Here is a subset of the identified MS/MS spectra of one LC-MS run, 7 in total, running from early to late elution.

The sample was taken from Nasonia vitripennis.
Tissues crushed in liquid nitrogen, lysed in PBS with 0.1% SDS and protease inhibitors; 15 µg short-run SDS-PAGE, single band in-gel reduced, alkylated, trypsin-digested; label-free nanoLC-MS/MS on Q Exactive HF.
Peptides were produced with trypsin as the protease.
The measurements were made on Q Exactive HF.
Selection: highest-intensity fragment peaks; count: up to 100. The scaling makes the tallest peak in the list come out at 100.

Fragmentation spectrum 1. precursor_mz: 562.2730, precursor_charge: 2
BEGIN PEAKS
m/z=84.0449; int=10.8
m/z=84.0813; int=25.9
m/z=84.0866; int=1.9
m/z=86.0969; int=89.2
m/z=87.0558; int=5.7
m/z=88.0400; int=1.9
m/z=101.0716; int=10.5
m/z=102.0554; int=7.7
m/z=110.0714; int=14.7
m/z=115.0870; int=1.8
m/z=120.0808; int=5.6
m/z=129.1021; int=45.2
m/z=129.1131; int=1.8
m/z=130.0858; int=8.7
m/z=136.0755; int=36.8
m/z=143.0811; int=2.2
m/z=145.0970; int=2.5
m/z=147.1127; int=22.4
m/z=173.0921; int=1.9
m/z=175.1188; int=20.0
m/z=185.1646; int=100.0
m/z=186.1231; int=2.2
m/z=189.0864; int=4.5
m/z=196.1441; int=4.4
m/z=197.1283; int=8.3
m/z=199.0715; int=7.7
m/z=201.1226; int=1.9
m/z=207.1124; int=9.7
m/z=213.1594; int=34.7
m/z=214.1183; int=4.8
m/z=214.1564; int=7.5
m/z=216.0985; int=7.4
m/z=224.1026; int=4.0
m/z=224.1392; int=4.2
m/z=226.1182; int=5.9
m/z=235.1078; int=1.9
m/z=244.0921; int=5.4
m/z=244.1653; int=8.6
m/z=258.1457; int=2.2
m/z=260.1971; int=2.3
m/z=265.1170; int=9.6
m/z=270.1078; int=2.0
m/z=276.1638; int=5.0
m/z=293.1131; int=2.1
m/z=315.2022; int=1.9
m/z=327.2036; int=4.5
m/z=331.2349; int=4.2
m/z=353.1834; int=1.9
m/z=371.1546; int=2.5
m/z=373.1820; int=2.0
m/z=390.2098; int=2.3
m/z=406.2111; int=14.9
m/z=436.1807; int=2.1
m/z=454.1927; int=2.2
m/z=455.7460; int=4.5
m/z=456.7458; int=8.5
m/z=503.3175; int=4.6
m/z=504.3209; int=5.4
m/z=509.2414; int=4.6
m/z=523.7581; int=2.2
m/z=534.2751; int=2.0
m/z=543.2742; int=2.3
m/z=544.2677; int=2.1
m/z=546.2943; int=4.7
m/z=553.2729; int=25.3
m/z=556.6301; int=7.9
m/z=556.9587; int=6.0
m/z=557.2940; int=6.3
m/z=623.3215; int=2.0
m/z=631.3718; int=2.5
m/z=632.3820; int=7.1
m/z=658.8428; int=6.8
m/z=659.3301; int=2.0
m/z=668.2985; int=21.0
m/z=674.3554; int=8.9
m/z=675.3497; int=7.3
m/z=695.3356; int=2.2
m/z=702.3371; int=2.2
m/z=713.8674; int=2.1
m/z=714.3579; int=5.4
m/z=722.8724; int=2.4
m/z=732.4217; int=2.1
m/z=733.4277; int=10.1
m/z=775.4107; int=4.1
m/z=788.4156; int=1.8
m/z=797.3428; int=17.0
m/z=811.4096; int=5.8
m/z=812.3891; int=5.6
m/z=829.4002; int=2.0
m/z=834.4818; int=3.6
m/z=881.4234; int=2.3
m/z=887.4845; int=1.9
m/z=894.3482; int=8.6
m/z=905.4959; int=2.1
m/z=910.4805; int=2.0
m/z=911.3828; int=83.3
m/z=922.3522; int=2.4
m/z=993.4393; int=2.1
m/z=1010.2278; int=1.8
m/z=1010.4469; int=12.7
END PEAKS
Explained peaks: 175.12 y(1) +R; 276.16 y(2) +T; 390.21 y(3) +N; 553.27 y(4) +Y; 668.30 y(5) +D; 797.34 y(6) +E; 911.38 y(7) +N; 1010.45 y(8) +V; 213.16 b(2) +IV; 327.20 b(3) +N; 373.18 y(3)-NH3; 894.35 y(7)-NH3; 185.16 a(2); 186.12 internal VN-CO; 214.12 internal VN; 216.10 internal NT; 244.09 internal NE; 84.04 immonium E-H2O; 86.10 immonium L/I; 87.06 immonium N; 88.04 immonium D; 102.06 immonium E; 129.11 immonium R; 136.08 immonium Y
Possible peptides: {"IVNEDYNTR": 0.99}

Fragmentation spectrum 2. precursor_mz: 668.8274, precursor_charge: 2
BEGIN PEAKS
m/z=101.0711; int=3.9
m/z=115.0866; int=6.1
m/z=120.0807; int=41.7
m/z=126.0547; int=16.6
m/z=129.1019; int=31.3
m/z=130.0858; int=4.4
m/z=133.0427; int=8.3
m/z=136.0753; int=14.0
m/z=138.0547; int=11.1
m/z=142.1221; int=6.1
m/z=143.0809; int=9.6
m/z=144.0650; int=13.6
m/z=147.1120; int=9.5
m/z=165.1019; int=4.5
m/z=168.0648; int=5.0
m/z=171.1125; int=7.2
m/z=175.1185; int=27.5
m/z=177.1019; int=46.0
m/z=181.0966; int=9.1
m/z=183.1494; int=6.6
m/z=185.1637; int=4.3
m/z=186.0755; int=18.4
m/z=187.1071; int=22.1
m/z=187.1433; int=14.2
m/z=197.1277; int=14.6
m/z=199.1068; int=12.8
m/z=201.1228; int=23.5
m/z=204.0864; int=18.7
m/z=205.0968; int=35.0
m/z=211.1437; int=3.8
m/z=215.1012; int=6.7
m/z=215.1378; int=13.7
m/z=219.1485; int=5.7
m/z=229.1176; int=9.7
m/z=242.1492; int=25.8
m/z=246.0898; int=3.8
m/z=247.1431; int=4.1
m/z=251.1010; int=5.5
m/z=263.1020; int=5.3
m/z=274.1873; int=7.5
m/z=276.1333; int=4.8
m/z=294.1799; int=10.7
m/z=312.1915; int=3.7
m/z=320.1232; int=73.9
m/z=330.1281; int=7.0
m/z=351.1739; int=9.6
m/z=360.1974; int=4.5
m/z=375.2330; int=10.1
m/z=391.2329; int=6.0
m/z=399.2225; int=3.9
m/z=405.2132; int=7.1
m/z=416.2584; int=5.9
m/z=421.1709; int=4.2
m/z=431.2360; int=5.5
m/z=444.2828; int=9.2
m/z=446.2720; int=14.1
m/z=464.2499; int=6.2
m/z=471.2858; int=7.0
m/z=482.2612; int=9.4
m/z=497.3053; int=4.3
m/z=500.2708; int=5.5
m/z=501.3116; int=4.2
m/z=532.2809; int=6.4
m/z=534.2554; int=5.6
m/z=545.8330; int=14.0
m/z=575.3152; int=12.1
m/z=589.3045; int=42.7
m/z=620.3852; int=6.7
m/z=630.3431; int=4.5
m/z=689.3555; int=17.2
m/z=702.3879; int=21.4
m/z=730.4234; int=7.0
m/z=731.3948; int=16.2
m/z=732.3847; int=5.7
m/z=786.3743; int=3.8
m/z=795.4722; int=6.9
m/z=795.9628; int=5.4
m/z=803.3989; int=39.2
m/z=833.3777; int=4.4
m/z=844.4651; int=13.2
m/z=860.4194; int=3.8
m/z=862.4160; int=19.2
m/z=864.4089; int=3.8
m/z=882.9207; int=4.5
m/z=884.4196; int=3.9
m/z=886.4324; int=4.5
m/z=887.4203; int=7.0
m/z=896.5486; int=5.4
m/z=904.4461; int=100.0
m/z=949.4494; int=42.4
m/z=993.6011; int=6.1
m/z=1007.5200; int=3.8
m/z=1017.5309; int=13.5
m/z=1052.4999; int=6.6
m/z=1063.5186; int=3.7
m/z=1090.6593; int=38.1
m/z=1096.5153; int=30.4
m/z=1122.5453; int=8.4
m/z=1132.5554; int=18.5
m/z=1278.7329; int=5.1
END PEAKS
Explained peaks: 175.12 y(1) +R; 274.19 y(2) +V; 375.23 y(3) +T; 446.27 y(4) +A; 575.32 y(5) +E; 689.36 y(6) +N; 803.40 y(7) +N; 904.45 y(8) +T; 1017.53 y(9) +I; 1132.56 y(10) +D; 205.10 b(2) +GF; 320.12 b(3) +D; 534.26 b(5) +IT; 786.37 y(7)-NH3; 886.43 y(8)-H2O; 887.42 y(8)-NH3; 177.10 a(2); 120.08 immonium F
Possible peptides: {"GFDITNNEATVR": 0.99}

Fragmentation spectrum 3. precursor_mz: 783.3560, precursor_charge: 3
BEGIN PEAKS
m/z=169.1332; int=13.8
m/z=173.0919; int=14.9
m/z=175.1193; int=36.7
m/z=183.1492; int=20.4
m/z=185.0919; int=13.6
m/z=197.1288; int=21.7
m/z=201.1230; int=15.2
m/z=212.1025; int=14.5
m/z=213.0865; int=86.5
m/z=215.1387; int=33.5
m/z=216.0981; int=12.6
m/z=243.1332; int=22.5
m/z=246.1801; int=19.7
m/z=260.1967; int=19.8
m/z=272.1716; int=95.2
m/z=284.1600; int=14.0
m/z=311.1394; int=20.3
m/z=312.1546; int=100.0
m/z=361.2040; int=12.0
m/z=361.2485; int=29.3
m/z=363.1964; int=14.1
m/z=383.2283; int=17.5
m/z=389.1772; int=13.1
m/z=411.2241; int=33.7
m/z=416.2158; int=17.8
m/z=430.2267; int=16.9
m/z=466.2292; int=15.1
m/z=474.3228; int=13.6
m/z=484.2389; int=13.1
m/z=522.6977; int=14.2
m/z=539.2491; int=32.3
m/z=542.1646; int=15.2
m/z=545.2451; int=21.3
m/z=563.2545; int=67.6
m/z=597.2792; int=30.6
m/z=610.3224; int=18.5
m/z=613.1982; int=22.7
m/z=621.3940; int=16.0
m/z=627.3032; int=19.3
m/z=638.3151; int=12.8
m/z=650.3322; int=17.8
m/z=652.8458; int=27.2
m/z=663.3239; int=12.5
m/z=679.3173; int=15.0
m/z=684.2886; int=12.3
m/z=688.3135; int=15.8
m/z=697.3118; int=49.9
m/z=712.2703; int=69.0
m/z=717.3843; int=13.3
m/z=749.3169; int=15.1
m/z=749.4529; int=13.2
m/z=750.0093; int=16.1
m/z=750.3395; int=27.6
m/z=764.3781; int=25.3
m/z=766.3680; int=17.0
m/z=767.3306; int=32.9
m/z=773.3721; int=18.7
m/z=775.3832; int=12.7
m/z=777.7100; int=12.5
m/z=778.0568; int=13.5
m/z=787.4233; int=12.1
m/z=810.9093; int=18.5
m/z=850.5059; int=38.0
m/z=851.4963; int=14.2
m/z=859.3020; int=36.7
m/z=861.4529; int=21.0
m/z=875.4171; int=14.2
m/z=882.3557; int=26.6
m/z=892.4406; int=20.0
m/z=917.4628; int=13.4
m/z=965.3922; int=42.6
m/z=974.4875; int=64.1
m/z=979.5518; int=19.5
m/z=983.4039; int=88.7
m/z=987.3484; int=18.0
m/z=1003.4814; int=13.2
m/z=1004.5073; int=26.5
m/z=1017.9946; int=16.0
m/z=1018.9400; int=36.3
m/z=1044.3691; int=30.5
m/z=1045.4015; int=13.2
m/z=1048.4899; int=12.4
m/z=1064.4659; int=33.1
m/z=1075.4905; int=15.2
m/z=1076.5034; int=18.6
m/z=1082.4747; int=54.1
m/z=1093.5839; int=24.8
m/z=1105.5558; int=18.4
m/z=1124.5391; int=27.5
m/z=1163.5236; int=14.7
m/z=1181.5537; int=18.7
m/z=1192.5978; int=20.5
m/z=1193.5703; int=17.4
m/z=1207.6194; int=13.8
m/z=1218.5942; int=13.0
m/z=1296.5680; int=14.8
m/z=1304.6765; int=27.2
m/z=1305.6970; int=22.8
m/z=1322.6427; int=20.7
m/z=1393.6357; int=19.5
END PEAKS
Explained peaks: 260.20 y(2) +IK; 361.25 y(3) +T; 474.32 y(4) +L; 621.39 y(5) +F; 749.45 y(6) +Q; 850.51 y(7) +T; 979.55 y(8) +E; 1093.58 y(9) +N; 1207.62 y(10) +N; 1304.68 y(11) +P; 652.85 y(11)^2; 542.16 b(4); 613.20 b(5) +A; 712.27 b(6) +V; 859.30 b(7) +M(ox); 987.35 b(8) +Q; 1044.37 b(9) +G; 522.70 b(9)^2
Possible peptides: {"C(cam)EHDAVM(ox)QGPNNETQFLTIK": 0.99}

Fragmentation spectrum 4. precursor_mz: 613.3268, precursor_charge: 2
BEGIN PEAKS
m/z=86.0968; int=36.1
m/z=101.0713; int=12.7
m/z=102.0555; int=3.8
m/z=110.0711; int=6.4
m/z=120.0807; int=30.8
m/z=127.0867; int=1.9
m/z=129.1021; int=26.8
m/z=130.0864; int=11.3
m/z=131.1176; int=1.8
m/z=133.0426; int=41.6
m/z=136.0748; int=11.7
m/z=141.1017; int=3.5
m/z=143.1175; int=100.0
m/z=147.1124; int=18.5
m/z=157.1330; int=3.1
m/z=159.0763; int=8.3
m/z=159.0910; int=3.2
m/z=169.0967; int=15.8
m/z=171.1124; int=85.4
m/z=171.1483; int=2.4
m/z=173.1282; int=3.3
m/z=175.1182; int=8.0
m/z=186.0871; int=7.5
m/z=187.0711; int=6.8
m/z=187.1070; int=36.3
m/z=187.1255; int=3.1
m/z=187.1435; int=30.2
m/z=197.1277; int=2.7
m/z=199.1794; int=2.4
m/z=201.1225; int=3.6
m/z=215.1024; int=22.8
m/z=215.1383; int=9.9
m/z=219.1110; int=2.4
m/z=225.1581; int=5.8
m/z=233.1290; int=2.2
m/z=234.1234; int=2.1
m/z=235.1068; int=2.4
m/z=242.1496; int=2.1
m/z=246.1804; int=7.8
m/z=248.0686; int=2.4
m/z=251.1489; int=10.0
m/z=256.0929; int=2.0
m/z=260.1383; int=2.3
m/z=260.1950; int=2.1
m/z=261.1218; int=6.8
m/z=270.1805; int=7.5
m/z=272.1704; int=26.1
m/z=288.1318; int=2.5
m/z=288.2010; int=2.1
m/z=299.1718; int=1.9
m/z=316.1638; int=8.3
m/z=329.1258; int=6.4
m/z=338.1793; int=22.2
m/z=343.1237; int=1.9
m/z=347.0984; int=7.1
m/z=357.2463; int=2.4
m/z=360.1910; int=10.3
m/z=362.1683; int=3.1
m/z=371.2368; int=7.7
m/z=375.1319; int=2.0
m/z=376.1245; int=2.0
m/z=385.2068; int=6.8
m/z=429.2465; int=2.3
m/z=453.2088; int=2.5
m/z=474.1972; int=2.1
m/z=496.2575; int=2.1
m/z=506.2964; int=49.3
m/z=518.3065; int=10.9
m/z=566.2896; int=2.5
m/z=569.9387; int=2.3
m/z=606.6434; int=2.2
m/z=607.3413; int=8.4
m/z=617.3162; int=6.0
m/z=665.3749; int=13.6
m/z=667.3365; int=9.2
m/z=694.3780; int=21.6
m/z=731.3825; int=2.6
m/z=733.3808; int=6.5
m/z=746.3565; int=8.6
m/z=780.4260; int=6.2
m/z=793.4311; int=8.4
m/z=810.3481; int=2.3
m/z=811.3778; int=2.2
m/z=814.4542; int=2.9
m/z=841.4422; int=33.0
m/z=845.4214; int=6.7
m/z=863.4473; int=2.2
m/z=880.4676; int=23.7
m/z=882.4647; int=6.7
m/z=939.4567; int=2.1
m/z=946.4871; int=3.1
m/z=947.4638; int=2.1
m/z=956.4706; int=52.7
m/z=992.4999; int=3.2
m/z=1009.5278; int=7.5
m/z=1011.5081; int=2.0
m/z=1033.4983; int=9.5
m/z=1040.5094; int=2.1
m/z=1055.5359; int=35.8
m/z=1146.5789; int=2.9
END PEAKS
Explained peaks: 147.11 y(1) +K; 246.18 y(2) +V; 506.30 y(4) +PY; 607.34 y(5) +T; 694.38 y(6) +S; 841.44 y(7) +F; 956.47 y(8) +D; 1055.54 y(9) +V; 171.11 b(2) +AV; 270.18 b(3) +V; 385.21 b(4) +D; 129.10 y(1)-H2O; 130.09 y(1)-NH3; 143.12 a(2); 187.11 internal VD-CO; 215.10 internal VD; 233.13 internal PY-CO; 235.11 internal FS; 261.12 internal PY; 360.19 internal PYV; 362.17 internal VDF; 120.08 immonium F; 136.07 immonium Y
Possible peptides: {"AVVDFSTPYVK": 0.99}

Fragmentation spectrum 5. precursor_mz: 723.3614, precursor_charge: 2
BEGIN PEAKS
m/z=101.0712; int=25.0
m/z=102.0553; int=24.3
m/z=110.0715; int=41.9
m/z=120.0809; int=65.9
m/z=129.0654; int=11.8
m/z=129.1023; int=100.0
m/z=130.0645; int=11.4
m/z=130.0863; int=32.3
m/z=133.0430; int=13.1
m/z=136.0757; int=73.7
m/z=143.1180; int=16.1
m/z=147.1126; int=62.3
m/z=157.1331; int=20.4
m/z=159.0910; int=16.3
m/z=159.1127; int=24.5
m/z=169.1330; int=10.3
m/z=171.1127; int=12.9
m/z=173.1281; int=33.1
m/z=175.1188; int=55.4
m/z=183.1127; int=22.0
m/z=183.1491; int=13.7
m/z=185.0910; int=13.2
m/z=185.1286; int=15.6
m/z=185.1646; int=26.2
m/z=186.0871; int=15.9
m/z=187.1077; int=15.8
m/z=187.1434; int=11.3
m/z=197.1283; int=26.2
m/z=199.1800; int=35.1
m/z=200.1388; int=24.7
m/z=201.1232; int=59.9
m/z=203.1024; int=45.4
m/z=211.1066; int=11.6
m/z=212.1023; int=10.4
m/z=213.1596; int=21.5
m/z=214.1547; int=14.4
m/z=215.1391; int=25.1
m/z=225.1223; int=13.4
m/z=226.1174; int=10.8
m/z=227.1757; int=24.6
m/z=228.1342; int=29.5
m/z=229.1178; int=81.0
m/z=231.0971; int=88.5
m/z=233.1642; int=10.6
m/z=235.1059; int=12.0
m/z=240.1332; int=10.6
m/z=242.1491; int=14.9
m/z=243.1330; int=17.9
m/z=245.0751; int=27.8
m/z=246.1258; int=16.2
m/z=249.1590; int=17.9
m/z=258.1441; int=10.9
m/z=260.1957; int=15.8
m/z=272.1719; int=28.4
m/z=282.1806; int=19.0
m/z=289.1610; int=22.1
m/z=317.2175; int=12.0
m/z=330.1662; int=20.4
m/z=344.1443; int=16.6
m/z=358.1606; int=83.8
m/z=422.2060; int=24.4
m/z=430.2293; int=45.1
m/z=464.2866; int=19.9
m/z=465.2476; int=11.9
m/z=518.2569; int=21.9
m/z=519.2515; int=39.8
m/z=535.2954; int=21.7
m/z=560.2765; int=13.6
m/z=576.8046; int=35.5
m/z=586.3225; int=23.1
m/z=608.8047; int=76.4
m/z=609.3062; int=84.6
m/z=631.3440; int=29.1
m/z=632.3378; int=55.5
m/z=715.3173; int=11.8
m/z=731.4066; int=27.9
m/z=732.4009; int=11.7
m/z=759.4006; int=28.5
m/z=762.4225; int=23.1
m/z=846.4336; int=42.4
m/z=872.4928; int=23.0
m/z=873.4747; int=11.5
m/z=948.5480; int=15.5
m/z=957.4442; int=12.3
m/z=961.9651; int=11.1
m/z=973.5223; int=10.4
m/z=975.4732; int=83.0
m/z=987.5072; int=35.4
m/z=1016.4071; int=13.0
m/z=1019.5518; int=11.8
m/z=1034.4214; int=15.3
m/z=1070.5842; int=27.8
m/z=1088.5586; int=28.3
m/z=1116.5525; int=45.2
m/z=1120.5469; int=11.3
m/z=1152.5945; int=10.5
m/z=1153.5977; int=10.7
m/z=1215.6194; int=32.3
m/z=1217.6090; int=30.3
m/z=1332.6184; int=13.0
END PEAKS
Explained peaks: 175.12 y(1) +R; 289.16 y(2) +N; 519.25 y(4) +TE; 632.34 y(5) +L; 731.41 y(6) +V; 846.43 y(7) +D; 975.47 y(8) +E; 1088.56 y(9) +I; 1217.61 y(10) +E; 609.31 y(10)^2; 1332.62 y(11) +D; 229.12 b(2) +ID; 358.16 b(3) +E; 715.32 b(6) +IED; 211.11 b(2)-H2O; 201.12 a(2); 330.17 a(3); 344.14 internal EDV; 102.06 immonium E
Possible peptides: {"IDEIEDVLTENR": 0.99}

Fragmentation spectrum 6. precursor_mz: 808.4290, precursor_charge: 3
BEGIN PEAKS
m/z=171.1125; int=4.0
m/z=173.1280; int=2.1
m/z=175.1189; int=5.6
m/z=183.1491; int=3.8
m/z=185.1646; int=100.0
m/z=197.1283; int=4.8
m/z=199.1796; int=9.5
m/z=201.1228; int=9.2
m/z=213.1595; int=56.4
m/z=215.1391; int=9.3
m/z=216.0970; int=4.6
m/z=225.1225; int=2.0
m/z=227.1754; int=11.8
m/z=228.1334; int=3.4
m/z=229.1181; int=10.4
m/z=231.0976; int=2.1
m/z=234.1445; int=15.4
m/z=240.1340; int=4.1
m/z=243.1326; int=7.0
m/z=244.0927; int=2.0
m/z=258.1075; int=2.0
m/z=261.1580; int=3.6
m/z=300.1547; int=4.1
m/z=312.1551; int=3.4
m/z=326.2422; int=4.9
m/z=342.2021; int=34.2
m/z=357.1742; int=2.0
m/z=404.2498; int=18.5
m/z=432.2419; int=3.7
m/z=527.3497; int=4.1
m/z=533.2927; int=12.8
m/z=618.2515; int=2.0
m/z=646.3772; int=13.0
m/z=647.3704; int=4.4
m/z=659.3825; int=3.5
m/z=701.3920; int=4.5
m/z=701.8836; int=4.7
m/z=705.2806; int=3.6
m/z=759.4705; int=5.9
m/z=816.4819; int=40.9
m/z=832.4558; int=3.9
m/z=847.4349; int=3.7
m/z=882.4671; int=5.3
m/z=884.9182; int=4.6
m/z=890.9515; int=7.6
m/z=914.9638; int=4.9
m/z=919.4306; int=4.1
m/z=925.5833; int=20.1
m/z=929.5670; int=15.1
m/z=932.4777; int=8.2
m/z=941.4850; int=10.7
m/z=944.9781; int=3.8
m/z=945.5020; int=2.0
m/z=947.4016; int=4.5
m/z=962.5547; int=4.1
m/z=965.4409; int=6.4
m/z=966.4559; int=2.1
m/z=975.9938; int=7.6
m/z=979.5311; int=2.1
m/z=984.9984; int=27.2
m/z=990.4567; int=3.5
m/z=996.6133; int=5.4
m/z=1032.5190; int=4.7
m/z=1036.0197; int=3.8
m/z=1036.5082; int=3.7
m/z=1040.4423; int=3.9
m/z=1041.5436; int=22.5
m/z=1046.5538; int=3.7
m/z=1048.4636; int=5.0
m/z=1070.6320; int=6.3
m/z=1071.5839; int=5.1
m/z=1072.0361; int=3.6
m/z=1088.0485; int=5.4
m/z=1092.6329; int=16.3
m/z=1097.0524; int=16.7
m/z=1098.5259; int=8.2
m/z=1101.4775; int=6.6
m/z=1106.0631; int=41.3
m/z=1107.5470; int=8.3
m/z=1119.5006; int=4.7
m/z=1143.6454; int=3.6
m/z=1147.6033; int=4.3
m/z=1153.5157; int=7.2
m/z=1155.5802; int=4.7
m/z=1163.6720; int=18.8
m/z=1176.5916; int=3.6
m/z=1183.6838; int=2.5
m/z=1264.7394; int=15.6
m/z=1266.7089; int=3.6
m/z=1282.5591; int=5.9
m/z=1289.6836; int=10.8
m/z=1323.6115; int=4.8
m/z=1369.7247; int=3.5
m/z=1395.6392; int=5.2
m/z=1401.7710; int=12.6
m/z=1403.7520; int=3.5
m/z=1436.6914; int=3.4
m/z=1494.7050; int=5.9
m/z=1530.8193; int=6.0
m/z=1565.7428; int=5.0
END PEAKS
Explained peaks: 234.14 y(2) +SK; 404.25 y(4) +GL; 533.29 y(5) +E; 646.38 y(6) +L; 759.47 y(7) +L; 816.48 y(8) +G; 929.57 y(9) +I; 1092.63 y(10) +Y; 1163.67 y(11) +A; 1401.77 y(13) +HT; 701.39 y(13)^2; 1530.82 y(14) +E; 847.43 y(15)^2 +Y; 890.95 y(16)^2 +S; 941.49 y(17)^2 +T; 985.00 y(18)^2 +S; 1041.54 y(19)^2 +L; 1106.06 y(20)^2 +E; 1155.58 y(21)^2 +V; 213.16 b(2) +LV; 342.20 b(3) +E; 1494.71 b(13); 932.48 y(17)-H2O^2; 975.99 y(18)-H2O^2; 1097.05 y(20)-H2O^2; 185.16 a(2); 171.11 internal IG; 173.13 internal LS-CO; 199.18 internal LL-CO; 201.12 internal LS; 215.14 internal EL-CO; 225.12 internal EL-H2O; 227.18 internal LL; 229.12 internal VE; 243.13 internal EL; 300.15 internal LEG
Possible peptides: {"LVELSTSYEHTAYIGLLEGLSK": 0.99}

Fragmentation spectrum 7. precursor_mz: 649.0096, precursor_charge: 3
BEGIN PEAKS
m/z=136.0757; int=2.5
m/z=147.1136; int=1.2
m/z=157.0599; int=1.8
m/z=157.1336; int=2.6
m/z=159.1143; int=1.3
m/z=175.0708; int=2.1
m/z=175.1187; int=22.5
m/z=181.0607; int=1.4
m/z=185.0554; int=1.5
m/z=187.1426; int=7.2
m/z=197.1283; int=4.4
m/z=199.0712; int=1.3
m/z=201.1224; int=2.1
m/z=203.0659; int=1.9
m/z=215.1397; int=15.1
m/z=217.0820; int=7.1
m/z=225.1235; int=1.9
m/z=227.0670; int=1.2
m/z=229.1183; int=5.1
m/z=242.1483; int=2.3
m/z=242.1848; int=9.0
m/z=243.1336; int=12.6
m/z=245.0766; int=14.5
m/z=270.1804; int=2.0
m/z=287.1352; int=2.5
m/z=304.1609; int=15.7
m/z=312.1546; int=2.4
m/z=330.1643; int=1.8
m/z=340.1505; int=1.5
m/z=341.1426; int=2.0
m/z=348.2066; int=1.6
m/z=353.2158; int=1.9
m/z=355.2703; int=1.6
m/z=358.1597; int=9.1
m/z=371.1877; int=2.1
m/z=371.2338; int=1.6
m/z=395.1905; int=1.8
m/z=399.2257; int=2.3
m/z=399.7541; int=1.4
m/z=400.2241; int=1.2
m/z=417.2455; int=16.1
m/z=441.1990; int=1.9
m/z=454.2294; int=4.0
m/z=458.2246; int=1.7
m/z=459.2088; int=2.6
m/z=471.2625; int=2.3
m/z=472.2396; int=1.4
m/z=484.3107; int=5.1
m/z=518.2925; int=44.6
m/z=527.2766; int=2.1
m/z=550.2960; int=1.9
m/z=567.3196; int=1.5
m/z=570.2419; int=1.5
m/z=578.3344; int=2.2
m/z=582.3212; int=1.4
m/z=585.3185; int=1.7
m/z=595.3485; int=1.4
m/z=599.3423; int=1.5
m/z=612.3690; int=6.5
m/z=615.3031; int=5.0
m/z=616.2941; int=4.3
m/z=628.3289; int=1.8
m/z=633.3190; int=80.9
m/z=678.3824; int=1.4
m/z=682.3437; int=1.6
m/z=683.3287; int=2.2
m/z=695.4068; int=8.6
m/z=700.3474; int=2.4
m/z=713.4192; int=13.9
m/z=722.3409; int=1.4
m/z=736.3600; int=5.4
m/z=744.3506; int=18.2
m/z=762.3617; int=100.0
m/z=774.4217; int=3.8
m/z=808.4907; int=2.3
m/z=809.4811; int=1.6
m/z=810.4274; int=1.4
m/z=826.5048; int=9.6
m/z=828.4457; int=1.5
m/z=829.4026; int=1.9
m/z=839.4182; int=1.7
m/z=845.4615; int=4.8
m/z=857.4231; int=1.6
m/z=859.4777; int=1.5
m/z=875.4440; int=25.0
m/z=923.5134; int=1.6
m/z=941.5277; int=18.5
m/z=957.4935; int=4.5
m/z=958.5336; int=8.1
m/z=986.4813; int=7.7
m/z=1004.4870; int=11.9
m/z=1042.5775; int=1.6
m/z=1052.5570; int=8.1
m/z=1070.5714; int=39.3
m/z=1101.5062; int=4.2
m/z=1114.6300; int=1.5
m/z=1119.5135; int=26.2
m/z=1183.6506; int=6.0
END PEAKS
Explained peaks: 175.12 y(1) +R; 304.16 y(2) +E; 417.25 y(3) +L; 518.29 y(4) +T; 633.32 y(5) +D; 762.36 y(6) +E; 875.44 y(7) +L; 1004.49 y(8) +E; 1119.51 y(9) +D; 242.18 b(2) +LK; 355.27 b(3) +L; 484.31 b(4) +E; 612.37 b(5) +Q; 713.42 b(6) +T; 826.50 b(7) +L; 941.53 b(8) +D; 1070.57 b(9) +E; 1183.65 b(10) +L; 287.14 y(2)-NH3; 615.30 y(5)-H2O; 616.29 y(5)-NH3; 744.35 y(6)-H2O; 986.48 y(8)-H2O; 1101.51 y(9)-H2O; 595.35 b(5)-NH3; 695.41 b(6)-H2O; 348.21 b(6)-H2O^2; 808.49 b(7)-H2O; 809.48 b(7)-NH3; 923.51 b(8)-H2O; 1052.56 b(9)-H2O; 527.28 b(9)-NH3^2; 1042.58 a(9); 187.14 internal TL-CO; 197.13 internal TL-H2O; 199.07 internal DT-H2O; 201.12 internal LD-CO; 215.14 internal TL; 217.08 internal DT; 225.12 internal LE-H2O; 227.07 internal DE-H2O; 229.12 internal LD; 243.13 internal LE; 245.08 internal DE; 312.15 internal TLD-H2O; 330.16 internal TLD; 340.15 internal LDE-H2O; 358.16 internal LDE; 458.22 internal QTLD; 459.21 internal TLDE; 472.24 internal LEQT
Possible peptides: {"LKLEQTLDELEDTLER": 0.99}